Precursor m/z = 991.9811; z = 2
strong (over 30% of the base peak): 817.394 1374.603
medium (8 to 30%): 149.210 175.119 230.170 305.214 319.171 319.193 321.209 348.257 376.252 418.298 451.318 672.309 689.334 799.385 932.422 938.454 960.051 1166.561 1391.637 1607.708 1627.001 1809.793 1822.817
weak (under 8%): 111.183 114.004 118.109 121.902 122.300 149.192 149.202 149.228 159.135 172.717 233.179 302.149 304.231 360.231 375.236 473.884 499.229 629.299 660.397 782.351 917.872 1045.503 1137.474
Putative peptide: (tmtpro)-ASEW(diox)QLDQPSWSGR 85%
Modifications: a TMTpro tag on the N-terminus and dioxidation on W4; Chemical formula: C80[13C]7H128N22[15N]2O29; Precursor mass error: +1.1 ppm; Intensity explained: 57%; Backbone bonds with an ion: 8 of 13; Protein match: Adaptin ear-binding coat-associated protein 2 (Necap2, Q9D1J1); Location: 32-45; Observed mass: 1981.948 Da; Residues the ladder does not order: S2-E3, W4-Q5, P9-W11, S12-G13
Peaks accounted for:
y(1): 175.119
y(3): 319.171
y(6): 689.334
y(7): 817.394
y(8): 932.422
y(9): 1045.503
y(11): 1391.637
y(13): 1607.708
b(1): 376.252
b(5): 938.454
b(7): 1166.561
y(3)-NH3: 302.149
y(6)-NH3: 672.309
y(7)-H2O: 799.385
y(11)-NH3: 1374.603
a(1): 348.257
internal QPSW: 499.229
tag ion: 305.214

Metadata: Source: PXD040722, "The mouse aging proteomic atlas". The material is from Mus musculus. Recorded for this sample: strain: C57BL/6J; genotype: wild type; mixed in run: ages 6, 15, 24 and 30 months. The enzyme used for digestion was trypsin. Note that the instrument was Orbitrap Fusion Lumos.